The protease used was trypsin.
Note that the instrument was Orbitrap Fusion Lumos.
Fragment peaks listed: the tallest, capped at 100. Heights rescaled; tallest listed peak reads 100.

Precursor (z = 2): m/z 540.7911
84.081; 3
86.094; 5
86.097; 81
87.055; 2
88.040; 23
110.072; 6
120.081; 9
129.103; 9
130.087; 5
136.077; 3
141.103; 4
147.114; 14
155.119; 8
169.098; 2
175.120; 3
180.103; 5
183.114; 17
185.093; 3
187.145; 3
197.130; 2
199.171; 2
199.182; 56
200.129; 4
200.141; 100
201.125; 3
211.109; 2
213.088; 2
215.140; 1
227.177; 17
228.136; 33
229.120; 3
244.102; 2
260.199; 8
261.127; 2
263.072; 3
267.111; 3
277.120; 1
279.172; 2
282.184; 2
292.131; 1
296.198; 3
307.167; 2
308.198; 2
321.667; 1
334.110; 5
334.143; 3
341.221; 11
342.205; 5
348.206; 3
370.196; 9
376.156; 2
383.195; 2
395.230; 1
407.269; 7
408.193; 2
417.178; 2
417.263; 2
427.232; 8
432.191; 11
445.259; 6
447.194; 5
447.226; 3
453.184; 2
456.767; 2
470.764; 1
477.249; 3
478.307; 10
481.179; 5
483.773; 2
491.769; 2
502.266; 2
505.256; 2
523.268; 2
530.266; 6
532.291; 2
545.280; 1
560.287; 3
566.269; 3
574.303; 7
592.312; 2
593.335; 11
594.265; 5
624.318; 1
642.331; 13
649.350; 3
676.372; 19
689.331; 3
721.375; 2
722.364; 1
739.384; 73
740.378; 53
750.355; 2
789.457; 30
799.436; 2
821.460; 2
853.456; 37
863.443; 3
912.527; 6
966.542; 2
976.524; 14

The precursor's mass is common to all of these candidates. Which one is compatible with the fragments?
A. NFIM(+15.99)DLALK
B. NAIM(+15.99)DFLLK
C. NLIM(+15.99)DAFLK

Option C: NLIM(+15.99)DAFLK. For the b and y ions, the match counts are 5 for A, 4 for B and 12 for C.

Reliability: 0.99
Fragment assignments: K-NH3 immonium 84.08, L/I immonium 86.10, a1 87.06, D immonium 88.04, F immonium 120.08, y1-H2O 129.10, y1-NH3 130.09, y1 147.11, LI-CO internal 199.18, a2 200.14, b2-NH3 211.11, LI internal 227.18, b2 228.14, y2 260.20, IM(+15.99) internal 261.13, M(+15.99)D internal 263.07, M(+15.99)DA internal 334.11, DAF internal 334.14, b3 341.22, IM(+15.99)D internal 376.16, y7-CH4SO++ 395.23, y3 407.27, y7++ 427.23, IM(+15.99)DA internal 447.19, DAFL internal 447.23, y4 478.31, M(+15.99)DAF internal 481.18, y8++ 483.77, y5 593.34, y6-CH4SO 676.37, y6-H2O 722.36, y6 740.38, y7-CH4SO 789.46, y7 853.46, y8 966.54